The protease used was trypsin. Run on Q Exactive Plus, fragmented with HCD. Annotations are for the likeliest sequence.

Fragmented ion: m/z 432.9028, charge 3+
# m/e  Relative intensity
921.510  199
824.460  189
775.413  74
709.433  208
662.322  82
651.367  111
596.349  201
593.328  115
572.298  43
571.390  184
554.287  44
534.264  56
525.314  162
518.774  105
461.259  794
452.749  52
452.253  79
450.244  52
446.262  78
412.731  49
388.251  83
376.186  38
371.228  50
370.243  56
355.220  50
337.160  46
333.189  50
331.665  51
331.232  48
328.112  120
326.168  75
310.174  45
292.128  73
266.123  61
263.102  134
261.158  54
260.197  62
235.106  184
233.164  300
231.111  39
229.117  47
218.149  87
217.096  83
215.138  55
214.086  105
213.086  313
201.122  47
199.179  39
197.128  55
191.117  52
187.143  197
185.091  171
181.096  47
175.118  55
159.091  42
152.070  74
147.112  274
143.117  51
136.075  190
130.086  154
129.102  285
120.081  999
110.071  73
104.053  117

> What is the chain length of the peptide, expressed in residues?
11 amino acid residues.

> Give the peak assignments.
{"y1 +K": 147.112, "y2 +L": 260.197, "y3 +Q": 388.251, "y4 +H": 525.314, "y5 +A": 596.349, "y6 +L": 709.433, "y6(2+)": 355.220, "y7 +D": 824.460, "y7(2+)": 412.731, "y8 +P": 921.510, "y8(2+)": 461.259, "y9(2+) +D": 518.774, "b2 +IF": 261.158, "b3 +D": 376.186, "y1-H2O": 129.102, "y1-NH3": 130.086, "y3-H2O": 370.243, "y3-NH3": 371.228, "y8-H2O(2+)": 452.253, "y8-NH3(2+)": 452.749, "a2": 233.164, "internal DP-CO": 185.091, "internal DL-CO": 201.122, "internal DP": 213.086, "internal DL": 229.117, "internal FD-CO": 235.106, "internal FD": 263.102, "internal HQ": 266.123, "internal PDL": 326.168, "internal DPD": 328.112, "internal AHQ": 337.160, "internal LAHQ": 450.244, "internal PDLAH": 534.264, "internal PDLAHQ": 662.322, "H immonium": 110.071, "F immonium": 120.081}

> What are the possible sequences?
IFDPDLAHQLK
Conf.: 99%
Next best: nothing close

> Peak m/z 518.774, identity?
The identity of the m/z 518.774 peak is y9(2+): the last 9 residues (DPDLAHQLK), charge 2+.